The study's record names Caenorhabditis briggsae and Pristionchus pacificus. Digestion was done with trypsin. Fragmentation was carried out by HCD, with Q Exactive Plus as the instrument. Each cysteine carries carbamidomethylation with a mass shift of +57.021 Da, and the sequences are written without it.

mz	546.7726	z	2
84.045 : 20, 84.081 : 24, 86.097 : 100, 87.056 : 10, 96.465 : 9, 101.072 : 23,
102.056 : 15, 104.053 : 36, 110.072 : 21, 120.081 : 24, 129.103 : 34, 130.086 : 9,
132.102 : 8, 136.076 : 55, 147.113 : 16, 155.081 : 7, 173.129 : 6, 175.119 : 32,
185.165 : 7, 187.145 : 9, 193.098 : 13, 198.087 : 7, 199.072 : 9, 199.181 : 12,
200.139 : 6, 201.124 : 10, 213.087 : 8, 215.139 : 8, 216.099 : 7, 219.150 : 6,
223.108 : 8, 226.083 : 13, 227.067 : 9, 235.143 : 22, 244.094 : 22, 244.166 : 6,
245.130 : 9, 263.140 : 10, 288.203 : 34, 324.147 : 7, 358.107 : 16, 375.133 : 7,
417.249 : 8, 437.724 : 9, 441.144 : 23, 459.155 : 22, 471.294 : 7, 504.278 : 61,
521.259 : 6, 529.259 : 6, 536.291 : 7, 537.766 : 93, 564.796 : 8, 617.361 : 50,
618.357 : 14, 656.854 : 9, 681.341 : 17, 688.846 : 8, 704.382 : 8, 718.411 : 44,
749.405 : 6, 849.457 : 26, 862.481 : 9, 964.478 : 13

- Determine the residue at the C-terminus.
  Arginine, written R.

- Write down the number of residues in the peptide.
  9 residues in total.

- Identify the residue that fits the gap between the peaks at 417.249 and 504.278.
  A difference of 87.029 is observed; it matches serine (S), residue mass 87.032.

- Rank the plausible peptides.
  QDMTLSELR (99%)

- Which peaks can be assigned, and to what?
  E-H2O immonium 84.045
L/I immonium 86.097
a1 101.072
E immonium 102.056
M immonium 104.053
internal-LS-CO 173.129
y1 175.119
internal-TL-CO 187.145
internal-LS 201.124
internal-TL 215.139
a2 216.099
b2-H2O 226.083
b2-NH3 227.067
b2 244.094
y2 288.203
b3-NH3 358.107
b3 375.133
y3 417.249
b4-NH3 459.155
y4 504.278
prec-H2O²⁺ 537.766
y5 617.361
y6 718.411
y7 849.457
y8 964.478

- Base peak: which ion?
  m/z 86.097 corresponds to L/I immonium, i.e. the immonium ion of leucine or isoleucine.

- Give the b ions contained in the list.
  b2 and b3.